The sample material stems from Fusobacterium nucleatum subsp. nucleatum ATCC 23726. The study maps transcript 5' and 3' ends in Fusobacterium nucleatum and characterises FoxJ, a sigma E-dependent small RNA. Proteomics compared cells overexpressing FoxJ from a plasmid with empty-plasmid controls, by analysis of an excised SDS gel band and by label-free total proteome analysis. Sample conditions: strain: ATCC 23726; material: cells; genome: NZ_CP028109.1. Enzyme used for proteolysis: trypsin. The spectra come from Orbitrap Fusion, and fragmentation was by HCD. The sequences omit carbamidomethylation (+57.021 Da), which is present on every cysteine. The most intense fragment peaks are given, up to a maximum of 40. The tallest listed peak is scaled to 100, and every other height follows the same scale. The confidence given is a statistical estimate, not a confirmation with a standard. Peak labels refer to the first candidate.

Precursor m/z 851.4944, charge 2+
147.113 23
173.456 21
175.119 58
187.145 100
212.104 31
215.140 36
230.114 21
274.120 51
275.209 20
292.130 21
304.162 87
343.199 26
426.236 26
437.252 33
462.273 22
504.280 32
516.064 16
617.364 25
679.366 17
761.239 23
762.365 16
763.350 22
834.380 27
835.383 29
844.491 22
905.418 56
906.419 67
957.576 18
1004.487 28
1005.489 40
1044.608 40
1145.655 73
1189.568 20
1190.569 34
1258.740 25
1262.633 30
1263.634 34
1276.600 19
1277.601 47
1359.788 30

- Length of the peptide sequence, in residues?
  15 amino acid residues.

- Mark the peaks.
  a2+	187.145
y10+	1145.655
y9+	1044.608
b2+	215.140
y4+	504.280
y12+	1359.788
b3+	343.199
b4-H2O+	426.236
y5+	617.364
y11+	1258.740
y1+	147.113
y7+	844.491
y2+	275.209
y8+	957.576

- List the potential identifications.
  1. TIQTLTSLNLLNDKK: confident